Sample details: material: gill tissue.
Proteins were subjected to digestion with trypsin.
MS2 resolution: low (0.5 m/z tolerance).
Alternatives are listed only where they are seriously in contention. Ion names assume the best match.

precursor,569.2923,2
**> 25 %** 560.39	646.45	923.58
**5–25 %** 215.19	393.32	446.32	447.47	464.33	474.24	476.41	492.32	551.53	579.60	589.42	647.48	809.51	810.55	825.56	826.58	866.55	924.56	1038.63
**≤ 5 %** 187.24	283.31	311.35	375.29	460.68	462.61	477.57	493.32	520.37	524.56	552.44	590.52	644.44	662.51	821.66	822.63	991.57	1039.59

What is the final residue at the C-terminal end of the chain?
Lysine, written K.

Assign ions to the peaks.
a2 = 187.24; b2 = 215.19; b4-H2O = 311.35; a5 = 464.33; b5-H2O = 474.24; y4 = 476.41; y4 isotope = 477.57; b5 = 492.32; b5 isotope = 493.32; precursor-H2O++ = 560.39; y5 = 589.42; y5 isotope = 590.52; b7-H2O = 644.44; y6 = 646.45; y6 isotope = 647.48; b7 = 662.51; y7 = 809.51; y7 isotope = 810.55; y8 = 866.55; y9 = 923.58; y9 isotope = 924.56; b10 = 991.57; y10 = 1038.63; y10 isotope = 1039.59

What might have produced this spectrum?
VDGGYGLDTLK, probability 99%

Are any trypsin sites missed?
None were missed.

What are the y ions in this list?
y4, y5, y6, y7, y8, y9 and y10.

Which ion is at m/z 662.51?
The ion b7 accounts for m/z 662.51: the first 7 residues (VDGGYGL), charge 1+.

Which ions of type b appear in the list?
b2, b5, b7 and b10.